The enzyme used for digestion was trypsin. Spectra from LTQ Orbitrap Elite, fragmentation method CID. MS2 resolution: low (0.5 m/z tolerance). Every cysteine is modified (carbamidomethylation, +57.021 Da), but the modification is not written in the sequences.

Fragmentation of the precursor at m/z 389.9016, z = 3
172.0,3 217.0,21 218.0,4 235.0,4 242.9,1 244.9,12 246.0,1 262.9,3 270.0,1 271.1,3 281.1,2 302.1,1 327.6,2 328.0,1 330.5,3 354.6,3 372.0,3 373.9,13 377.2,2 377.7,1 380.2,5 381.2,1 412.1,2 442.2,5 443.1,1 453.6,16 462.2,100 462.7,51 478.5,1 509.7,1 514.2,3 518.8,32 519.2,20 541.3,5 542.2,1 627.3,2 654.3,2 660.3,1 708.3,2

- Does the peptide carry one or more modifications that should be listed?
  No modification to report.

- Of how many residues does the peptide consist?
  11 residues long.

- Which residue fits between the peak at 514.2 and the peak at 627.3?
  Gap of 113.1 observed, consistent with residue mass 113.1 for leucine or isoleucine (L/I).

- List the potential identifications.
  MIGLVLVTHGK, 99%

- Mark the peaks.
  442.2: y(4); 541.3: y(5); 271.1: y(5)^2; 654.3: y(6); 327.6: y(6)^2; 462.2: y(9)^2; 518.8: y(10)^2; 244.9: b(2); 514.2: b(5); 627.3: b(6); 217.0: a(2); 453.6: y(9)-NH3^2 or y(9)-H2O^2; 443.1: y(4) M+1; 542.2: y(5) M+1